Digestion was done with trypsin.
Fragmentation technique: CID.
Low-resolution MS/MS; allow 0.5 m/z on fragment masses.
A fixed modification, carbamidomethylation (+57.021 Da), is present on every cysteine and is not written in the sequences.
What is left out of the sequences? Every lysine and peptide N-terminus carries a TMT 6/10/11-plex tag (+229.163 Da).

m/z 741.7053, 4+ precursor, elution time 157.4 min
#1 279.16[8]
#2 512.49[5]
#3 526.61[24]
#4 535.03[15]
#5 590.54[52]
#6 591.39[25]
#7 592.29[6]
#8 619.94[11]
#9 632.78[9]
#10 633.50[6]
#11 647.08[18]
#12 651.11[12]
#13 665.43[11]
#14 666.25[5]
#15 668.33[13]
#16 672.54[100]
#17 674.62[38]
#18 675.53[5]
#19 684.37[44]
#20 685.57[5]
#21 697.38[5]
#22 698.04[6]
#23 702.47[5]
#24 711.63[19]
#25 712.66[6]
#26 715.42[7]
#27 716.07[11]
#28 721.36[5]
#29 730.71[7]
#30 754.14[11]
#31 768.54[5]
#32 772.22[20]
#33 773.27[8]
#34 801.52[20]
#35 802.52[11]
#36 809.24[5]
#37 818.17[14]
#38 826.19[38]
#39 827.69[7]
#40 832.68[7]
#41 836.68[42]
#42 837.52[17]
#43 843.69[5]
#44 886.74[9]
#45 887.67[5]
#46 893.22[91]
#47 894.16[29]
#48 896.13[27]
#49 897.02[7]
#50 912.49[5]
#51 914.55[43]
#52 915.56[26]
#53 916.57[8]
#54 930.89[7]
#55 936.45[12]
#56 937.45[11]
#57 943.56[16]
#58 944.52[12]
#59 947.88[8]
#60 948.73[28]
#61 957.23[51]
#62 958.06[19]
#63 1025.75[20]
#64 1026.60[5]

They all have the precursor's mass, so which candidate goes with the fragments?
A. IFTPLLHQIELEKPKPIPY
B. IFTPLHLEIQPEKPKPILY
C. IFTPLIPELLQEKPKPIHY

Select A (IFTPLLHQIELEKPKPIPY). Totals of matched b and y ions: 22 for A, 9 for B and 8 for C.

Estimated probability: 0.99
Assignments: y2 279.16, y6 943.56, y7^2 651.11, y8^2 715.42, y9^2 772.22, y10^2 836.68, y11^2 893.22, y12^2 957.23, y13^2 1025.75, y13^3 684.37, b5 801.52, b6 914.55, b7^2 526.61, b8^2 590.54, b9^2 647.08, b10^2 711.63, b12^2 832.68, b13^3 674.62, b15^3 826.19, b17^3 896.13, b5 M+1 802.52, b6 M+1 915.56